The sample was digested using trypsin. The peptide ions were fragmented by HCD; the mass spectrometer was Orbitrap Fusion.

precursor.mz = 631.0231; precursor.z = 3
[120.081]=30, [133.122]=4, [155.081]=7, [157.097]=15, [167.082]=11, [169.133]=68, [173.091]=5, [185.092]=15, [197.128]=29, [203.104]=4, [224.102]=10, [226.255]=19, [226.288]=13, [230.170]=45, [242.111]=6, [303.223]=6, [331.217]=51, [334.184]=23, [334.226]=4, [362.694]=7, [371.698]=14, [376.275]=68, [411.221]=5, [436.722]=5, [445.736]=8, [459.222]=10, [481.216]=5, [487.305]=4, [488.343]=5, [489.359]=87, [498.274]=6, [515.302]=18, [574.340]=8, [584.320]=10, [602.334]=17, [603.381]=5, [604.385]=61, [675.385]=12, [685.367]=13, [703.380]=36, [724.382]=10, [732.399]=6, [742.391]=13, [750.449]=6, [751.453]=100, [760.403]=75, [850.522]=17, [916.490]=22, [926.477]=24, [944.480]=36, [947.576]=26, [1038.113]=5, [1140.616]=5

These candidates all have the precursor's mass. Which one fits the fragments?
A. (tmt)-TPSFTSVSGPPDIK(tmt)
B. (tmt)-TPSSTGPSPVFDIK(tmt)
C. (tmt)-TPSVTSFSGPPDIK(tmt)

Answer: B ((tmt)-TPSSTGPSPVFDIK(tmt)). Matched b and y ions stand at 6 for A, 14 for B and 6 for C.

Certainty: 99%
Ions assigned:
376.275,y1
489.359,y2
604.385,y3
751.453,y4
850.522,y5
947.576,y6
732.399,y12^2
331.217,b1
515.302,b3
602.334,b4
703.380,b5
760.403,b6
944.480,b8
1140.616,b10
584.320,b4-H2O
685.367,b5-H2O
742.391,b6-H2O
926.477,b8-H2O
303.223,a1
487.305,a3
574.340,a4
675.385,a5
916.490,a8
155.081,internal-GP
157.097,internal-PS-CO
167.082,internal-PS-H2O
169.133,internal-PV-CO
185.092,internal-PS
197.128,internal-PV
224.102,internal-GPS-H2O
242.111,internal-GPS
459.222,internal-PVFD
120.081,immonium F
230.170,cleaved tag